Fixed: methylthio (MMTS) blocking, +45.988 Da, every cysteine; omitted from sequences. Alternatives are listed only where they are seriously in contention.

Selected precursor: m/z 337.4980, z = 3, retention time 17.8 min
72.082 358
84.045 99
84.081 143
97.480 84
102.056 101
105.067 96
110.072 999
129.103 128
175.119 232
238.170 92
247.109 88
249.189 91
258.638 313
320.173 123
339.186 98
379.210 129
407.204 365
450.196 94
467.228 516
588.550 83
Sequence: RYSHEYR (prob. 0.90)
PTMs: none
Monoisotopic mass: 1009.4730 Da
Precursor mass error: -0.8 ppm
Bonds covered: 4 of 6
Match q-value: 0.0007
Precursor neutral mass: 1009.472 Da
Fragment ions:
ion	m/z
imm H	110.072
y3	467.228
b3	407.204
y1	175.119
a3	379.210
b2	320.173
imm E	102.056
imm E-H2O	84.045
y3-NH3	450.196

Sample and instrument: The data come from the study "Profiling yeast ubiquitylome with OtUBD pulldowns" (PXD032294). Derived from Saccharomyces cerevisiae. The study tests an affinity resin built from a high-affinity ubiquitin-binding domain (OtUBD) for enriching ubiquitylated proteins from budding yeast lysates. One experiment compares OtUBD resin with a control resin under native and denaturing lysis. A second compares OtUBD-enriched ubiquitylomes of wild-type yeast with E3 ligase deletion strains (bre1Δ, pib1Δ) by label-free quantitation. Sample details: material: whole cell lysate, affinity pulldown eluate; medium: YPD; time: mid-exponential phase. The digestion used trypsin. The measurements were made on Q Exactive.